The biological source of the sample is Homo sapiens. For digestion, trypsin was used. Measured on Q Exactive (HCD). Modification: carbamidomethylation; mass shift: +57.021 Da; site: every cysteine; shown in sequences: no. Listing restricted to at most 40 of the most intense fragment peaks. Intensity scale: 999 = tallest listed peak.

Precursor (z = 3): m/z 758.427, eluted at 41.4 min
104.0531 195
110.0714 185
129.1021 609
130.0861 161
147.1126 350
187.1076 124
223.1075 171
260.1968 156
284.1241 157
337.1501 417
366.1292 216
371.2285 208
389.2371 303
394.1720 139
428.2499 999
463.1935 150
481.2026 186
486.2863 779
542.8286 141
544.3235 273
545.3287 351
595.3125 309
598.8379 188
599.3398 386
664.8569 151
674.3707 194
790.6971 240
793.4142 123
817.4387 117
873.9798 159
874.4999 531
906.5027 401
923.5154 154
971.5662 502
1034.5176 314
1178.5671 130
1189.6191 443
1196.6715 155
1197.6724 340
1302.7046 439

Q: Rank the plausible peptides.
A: VKLEGHELPADLPPHLVPPSK
Conf.: 99%

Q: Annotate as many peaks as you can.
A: y1 = 147.1126 | y4 = 428.2499 | y7++ = 389.2371 | y9 = 971.5662 | y9++ = 486.2863 | y10++ = 542.8286 | b7 = 793.4142 | b8 = 906.5027 | b11 = 1189.6191 | b11++ = 595.3125 | b12 = 1302.7046 | b15++ = 817.4387 | b16++ = 873.9798 | b17++ = 923.5154 | y1-H2O = 129.1021 | y1-NH3 = 130.0861 | internal PAD = 284.1241 | internal KLE = 371.2285 | internal PPHLV = 544.3235 | immonium H = 110.0714

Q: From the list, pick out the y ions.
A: y1, y4, y7, y9 and y10.